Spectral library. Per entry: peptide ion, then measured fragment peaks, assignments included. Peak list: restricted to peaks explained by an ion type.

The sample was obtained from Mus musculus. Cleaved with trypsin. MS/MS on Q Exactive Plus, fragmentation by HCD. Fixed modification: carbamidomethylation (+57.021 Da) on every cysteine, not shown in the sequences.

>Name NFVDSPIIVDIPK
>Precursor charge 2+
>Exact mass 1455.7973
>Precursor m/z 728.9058
Product m/z  Rel. Int.    ion
--------------------------------------
120.081      0.58         imm F
129.102      0.19         y1-H2O
130.086      0.07         y1-NH3
147.113      0.13         y1
157.097      0.03         SP-CO internal
183.149      0.08         PI-CO internal
185.092      0.02         SP internal
185.164      0.04         IV-CO internal
187.107      0.02         VD-CO internal
199.180      0.03         II-CO internal
201.123      0.06         DI-CO internal
211.143      0.09         PI internal
213.159      0.02         IV internal
215.102      0.04         VD internal
219.149      0.06         FV-CO internal
226.155      0.05         y2-H2O
227.174      0.03         II internal
229.117      0.02         DI internal
234.123      1.00         a2
244.165      0.28         y2
245.091      0.04         b2-NH3
247.143      0.02         FV internal
262.118      0.43         b2
298.175      0.03         SPI internal
324.228      0.06         PII internal
328.186      0.05         IVD internal
343.175      0.05         b3-H2O
344.159      0.07         b3-NH3
357.249      0.09         y3
361.187      0.23         b3
411.261      0.04         SPII internal
413.202      0.10         DSPI internal
423.297      0.03         PIIV internal
472.277      0.10         y4
538.322      0.22         PIIVD internal
571.347      0.10         y5
651.402      0.05         PIIVDI internal
684.430      0.07         y6
894.566      0.16         y8
981.594      0.10         y9
1078.604     0.02         y10-H2O
1096.625     0.21         y10
1195.697     0.14         y11
Posterior probability: 99%

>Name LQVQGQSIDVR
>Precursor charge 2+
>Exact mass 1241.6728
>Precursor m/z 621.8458
Product m/z  Rel. Int.    ion
--------------------------------------
86.097       1.00         imm L/I
101.071      0.25         imm Q
158.092      0.07         y1-NH3
175.119      0.34         y1
214.153      0.06         a2
225.122      0.21         b2-NH3
242.149      0.69         b2
274.187      0.48         y2
341.218      0.09         b3
389.212      0.05         y3
556.293      0.06         y10-H2O^2+
589.331      0.13         y5
717.388      0.04         y6
774.408      0.46         y7
884.458      0.03         y8-H2O
885.443      0.12         y8-NH3
902.468      0.34         y8
1001.533     0.48         y9
1112.560     0.06         y10-NH3
Posterior probability: 99%